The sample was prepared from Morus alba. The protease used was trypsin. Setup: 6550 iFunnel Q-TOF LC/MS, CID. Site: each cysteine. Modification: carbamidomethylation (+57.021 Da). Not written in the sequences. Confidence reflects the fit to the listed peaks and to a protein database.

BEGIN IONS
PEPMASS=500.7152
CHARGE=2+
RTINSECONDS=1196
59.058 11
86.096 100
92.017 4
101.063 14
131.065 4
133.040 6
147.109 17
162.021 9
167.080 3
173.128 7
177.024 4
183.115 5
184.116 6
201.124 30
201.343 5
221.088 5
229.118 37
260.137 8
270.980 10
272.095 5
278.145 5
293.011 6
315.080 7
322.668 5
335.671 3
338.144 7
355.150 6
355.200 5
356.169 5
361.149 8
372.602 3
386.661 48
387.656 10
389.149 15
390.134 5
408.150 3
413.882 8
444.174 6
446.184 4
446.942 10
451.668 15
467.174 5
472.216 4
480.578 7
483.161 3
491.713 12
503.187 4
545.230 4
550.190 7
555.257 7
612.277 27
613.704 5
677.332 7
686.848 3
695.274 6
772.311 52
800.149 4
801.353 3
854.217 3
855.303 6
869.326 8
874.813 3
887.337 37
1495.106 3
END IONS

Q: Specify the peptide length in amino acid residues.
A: 9 residues in total.

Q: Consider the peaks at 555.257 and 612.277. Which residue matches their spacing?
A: The interval measures 57.020 and matches glycine (G), residue mass 57.021.

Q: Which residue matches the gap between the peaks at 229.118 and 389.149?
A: The gap equals 160.031 and corresponds to cysteine (C) with carbamidomethylation, which has a residue mass of 160.031.

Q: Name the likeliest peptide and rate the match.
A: LDCGGGYMK
Probability correct: 0.99

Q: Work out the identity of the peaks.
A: [(555.257, "y5"), (612.277, "y6"), (772.311, "y7"), (386.661, "y7++"), (887.337, "y8"), (444.174, "y8++"), (229.118, "b2"), (389.149, "b3"), (503.187, "b5"), (869.326, "y8-H2O"), (201.124, "a2"), (361.149, "a3"), (491.713, "precursor-H2O++"), (86.096, "imm(L/I)")]

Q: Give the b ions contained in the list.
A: b2, b3 and b5.

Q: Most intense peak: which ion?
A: The ion imm(L/I) gives the peak at m/z 86.096; it corresponds to the immonium ion of leucine or isoleucine.

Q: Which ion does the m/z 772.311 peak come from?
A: m/z 772.311, ion y7, the last 7 residues (CGGGYMK), charge 1+.